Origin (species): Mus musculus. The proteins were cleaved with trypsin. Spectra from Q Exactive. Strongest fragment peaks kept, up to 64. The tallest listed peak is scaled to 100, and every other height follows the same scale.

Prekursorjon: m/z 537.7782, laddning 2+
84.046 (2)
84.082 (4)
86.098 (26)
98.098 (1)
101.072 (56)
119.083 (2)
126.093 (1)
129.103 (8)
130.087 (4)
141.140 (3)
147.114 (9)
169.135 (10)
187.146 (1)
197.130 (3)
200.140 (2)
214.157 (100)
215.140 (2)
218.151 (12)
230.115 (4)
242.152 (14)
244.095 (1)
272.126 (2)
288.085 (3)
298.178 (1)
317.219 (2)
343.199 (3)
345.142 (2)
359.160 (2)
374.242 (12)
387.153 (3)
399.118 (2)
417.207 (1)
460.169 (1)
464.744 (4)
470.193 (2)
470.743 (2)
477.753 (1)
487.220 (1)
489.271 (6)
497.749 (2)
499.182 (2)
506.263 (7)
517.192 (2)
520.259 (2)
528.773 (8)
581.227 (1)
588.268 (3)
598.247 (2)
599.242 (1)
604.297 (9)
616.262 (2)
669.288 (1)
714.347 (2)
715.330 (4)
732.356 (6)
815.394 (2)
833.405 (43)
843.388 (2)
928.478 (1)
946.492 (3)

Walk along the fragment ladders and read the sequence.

The neutral mass calculated from the precursor m/z 537.7782 and charge 2+ is 1073.542 Da.

We read the y series from the C-terminus, starting from water plus a proton (19.018):
y1 147.114: +128.096 = K
y2 218.151: +71.037 = A
y3 317.219: +99.068 = V
y4 374.242: +57.023 = G
y5 489.271: +115.029 = D
y6 604.297: +115.026 = D
y7 732.356: +128.059 = Q
y8 833.405: +101.049 = T
y9 946.492: +113.087 = L/I
Difference between MH+ and the last y ion: 128.06 = A with the terminal +57.02

b series (read from the N-terminus; start 1.007, a proton):
b2 242.152: +241.145 = perhaps L/I + Q (order unknown)
b3 343.199: +101.047 = T

The peptide matched here is [+57.0215]-ALTQDDGVAK; its mass is calculated as 1073.535 Da. The steps do not tell L from I, so the letters chosen there are not shown by the ladders.

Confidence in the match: 0.85
Identified fragments:
mz,ion
84.046,imm. Q-NH3
84.082,imm. K-NH3
86.098,imm. L/I
101.072,a1
129.103,y1-H2O
130.087,y1-NH3
147.114,y1
187.146,internal LT-CO
197.130,internal LT-H2O
200.140,y2-H2O
214.157,a2
215.140,internal LT
218.151,y2
230.115,internal TQ
242.152,b2
244.095,internal QD
272.126,internal DGV
288.085,internal DDG
317.219,y3
343.199,b3
345.142,internal TQD
374.242,y4
387.153,internal DDGV
417.207,y8(2+)
460.169,internal TQDD
464.744,y9-H2O(2+)
489.271,y5
528.773,precursor-H2O(2+)
604.297,y6
714.347,y7-H2O
715.330,y7-NH3
732.356,y7
815.394,y8-H2O
833.405,y8
928.478,y9-H2O
946.492,y9